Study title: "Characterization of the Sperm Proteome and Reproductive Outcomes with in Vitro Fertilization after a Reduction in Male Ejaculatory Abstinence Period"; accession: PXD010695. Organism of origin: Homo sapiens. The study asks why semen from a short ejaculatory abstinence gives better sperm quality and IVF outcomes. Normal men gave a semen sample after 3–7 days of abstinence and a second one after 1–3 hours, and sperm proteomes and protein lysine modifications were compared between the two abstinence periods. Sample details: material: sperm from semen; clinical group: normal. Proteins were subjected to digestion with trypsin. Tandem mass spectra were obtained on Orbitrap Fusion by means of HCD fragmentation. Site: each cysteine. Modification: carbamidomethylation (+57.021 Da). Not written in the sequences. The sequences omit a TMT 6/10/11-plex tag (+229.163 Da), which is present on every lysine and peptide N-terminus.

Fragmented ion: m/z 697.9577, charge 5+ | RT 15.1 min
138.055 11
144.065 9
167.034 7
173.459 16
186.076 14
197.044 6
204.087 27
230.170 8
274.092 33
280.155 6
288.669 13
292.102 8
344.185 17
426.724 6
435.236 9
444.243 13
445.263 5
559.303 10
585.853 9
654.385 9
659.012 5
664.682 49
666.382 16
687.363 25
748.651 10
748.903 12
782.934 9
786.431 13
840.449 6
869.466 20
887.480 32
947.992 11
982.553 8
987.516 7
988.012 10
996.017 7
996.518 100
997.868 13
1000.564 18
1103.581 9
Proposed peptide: SQNQVTIPSQDQEHGHKENK plus O-linked sugar of composition HexNAc1NeuAc1 (+494.175 Da), site not determined
Assignment confidence: very likely
Neutral mass: 3484.752 Da
Peak labels: {"ox HexNAc fragment": 138.055, "ox HexNAc fragment": 144.065, "ox HexNAc-H2O": 186.076, "ox HexNAc": 204.087, "whole tag": 230.170, "ox NeuAc-H2O": 274.092, "ox NeuAc": 292.102, "b2": 445.263, "b3": 559.303, "y6²⁺": 585.853, "y7²⁺": 654.385, "y13³⁺": 664.682, "b4": 687.363, "Y0⁴⁺": 748.651, "Y0⁴⁺ iso1": 748.903, "y9²⁺": 782.934, "b5": 786.431, "y10²⁺": 840.449, "b6-H2O": 869.466, "b6": 887.480, "y12²⁺": 947.992, "b7-H2O": 982.553, "y13-H2O²⁺": 987.516, "y13-NH3²⁺": 988.012, "y13²⁺": 996.518, "Y0³⁺": 997.868, "b7": 1000.564, "y15²⁺": 1103.581}